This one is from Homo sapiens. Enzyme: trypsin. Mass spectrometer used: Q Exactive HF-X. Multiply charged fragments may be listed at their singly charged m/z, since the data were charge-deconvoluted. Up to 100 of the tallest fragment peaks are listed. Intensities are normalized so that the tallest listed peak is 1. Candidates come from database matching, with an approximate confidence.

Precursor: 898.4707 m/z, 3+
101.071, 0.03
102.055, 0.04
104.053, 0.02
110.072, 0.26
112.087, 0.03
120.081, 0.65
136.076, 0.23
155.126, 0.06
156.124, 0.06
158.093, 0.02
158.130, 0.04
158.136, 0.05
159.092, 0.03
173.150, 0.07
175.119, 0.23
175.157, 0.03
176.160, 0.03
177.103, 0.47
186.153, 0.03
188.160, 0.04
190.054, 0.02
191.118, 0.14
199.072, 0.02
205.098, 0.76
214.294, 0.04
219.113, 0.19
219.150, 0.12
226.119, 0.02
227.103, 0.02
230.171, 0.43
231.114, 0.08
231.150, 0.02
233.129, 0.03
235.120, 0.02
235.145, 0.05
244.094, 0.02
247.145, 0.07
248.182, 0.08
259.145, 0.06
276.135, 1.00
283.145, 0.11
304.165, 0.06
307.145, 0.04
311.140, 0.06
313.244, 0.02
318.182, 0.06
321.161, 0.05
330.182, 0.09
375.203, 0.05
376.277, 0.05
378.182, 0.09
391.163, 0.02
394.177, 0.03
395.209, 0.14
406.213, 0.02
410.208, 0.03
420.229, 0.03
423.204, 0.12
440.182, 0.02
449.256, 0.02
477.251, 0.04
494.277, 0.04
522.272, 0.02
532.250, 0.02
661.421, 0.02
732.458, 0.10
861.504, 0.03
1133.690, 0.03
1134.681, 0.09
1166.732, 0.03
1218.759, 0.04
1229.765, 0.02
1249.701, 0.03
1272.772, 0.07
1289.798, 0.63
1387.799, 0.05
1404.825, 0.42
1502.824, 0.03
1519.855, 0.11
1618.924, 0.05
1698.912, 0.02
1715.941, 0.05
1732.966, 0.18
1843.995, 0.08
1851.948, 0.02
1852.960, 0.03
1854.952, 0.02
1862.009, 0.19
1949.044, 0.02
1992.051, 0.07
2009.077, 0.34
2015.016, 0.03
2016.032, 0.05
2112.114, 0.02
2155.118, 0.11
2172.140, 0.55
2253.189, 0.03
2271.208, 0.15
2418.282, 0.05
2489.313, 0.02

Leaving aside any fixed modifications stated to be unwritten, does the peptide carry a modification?
Yes. On the peptide: a TMT 6/10/11-plex tag on K14 and a TMT 6/10/11-plex tag on K17.

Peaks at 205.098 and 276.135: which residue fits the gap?
It works out to 71.037, which fits alanine (A) (residue mass 71.037).

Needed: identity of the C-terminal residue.
Arginine (R)

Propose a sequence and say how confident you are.
GFAFVYFENVDDAK[TMT6plex]EAK[TMT6plex]ER
How sure: confident, 99%
Alternative assignments: none

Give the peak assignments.
175.12 -> y(1) +R, 304.17 -> y(2) +E, 661.42 -> y(3) +K[TMT6plex], 732.46 -> y(4) +A, 861.50 -> y(5) +E, 1218.76 -> y(6) +K[TMT6plex], 1289.80 -> y(7) +A, 1404.83 -> y(8) +D, 1519.86 -> y(9) +D, 1618.92 -> y(10) +V, 1732.97 -> y(11) +N, 1862.01 -> y(12) +E, 2009.08 -> y(13) +F, 2172.14 -> y(14) +Y, 2271.21 -> y(15) +V, 2418.28 -> y(16) +F, 2489.31 -> y(17) +A, 205.10 -> b(2) +GF, 276.14 -> b(3) +A, 423.20 -> b(4) +F, 522.27 -> b(5) +V, 158.09 -> y(1)-NH3, 1272.77 -> y(7)-NH3, 1387.80 -> y(8)-NH3, 1502.82 -> y(9)-NH3, 1715.94 -> y(11)-NH3, 1844.00 -> y(12)-H2O, 1992.05 -> y(13)-NH3, 2155.12 -> y(14)-NH3, 2253.19 -> y(15)-H2O, 177.10 -> a(2), 395.21 -> a(4), 494.28 -> a(5), 191.12 -> FA-CO internal, 219.11 -> FA internal, 219.15 -> FV-CO internal, 244.09 -> EN internal, 247.15 -> FV internal, 283.15 -> YF-CO internal, 311.14 -> YF internal, 318.18 -> AFV internal, 391.16 -> FEN internal, 410.21 -> FVY internal, 440.18 -> YFE internal, 102.06 -> imm. E, 112.09 -> imm. R-NH3, 120.08 -> imm. F, 136.08 -> imm. Y, 230.17 -> whole tag

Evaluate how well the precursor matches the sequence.
The error is 0.0 ppm, given a calculated m/z of 898.4707.

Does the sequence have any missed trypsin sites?
Total missed: 2 (after K14 and K17).